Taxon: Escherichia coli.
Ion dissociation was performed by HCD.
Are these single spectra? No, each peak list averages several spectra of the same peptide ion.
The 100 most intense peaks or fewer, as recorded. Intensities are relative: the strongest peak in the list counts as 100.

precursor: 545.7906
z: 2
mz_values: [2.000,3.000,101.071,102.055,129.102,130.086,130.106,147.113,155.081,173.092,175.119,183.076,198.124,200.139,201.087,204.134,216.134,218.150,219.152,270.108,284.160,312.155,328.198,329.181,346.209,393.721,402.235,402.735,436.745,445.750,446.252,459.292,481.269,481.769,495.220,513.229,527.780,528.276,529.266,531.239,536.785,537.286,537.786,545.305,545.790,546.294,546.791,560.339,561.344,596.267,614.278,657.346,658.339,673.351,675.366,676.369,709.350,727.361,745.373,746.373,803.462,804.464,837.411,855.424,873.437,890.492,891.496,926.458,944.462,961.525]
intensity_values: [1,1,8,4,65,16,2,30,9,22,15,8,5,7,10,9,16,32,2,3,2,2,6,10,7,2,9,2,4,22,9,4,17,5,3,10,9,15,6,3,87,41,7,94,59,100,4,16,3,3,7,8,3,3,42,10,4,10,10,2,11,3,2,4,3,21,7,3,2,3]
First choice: EASKDTLQAK
Certainty: confident
Elemental formula: C45H79N13O18
Matched intensity: 71%
Backbone bonds with an ion: 9 of 9
From protein: Aconitate hydratase A (acnA, P25516)
Residues: 7-16
Species: Escherichia coli
Explained peaks:
mz,ion
147.113,y1
218.150,y2
346.209,y3
459.292,y4
560.339,y5
675.366,y6
803.462,y7
402.235,y7++
890.492,y8
445.750,y8++
961.525,y9
481.269,y9++
201.087,b2
531.239,b5
745.373,b7
873.437,b8
944.462,b9
129.102,y1-H2O
130.086,y1-NH3
200.139,y2-H2O
328.198,y3-H2O
329.181,y3-NH3
658.339,y6-NH3
393.721,y7-NH3++
436.745,y8-H2O++
183.076,b2-H2O
270.108,b3-H2O
513.229,b5-H2O
614.278,b6-H2O
727.361,b7-H2O
855.424,b8-H2O
926.458,b9-H2O
102.055,a1
173.092,a2
536.785,parent-H2O++
545.790,parent++
198.124,internal-SK-H2O
216.134,internal-SK
101.071,imm(Q)
130.106,y1-H2O isotope
219.152,y2 isotope
402.735,y7++ isotope
446.252,y8++ isotope
481.769,y9++ isotope
537.286,parent-H2O++ isotope
537.786,parent-H2O++ 2nd isotope
561.344,y5 isotope
676.369,y6 isotope
746.373,b7 isotope
804.464,y7 isotope
891.496,y8 isotope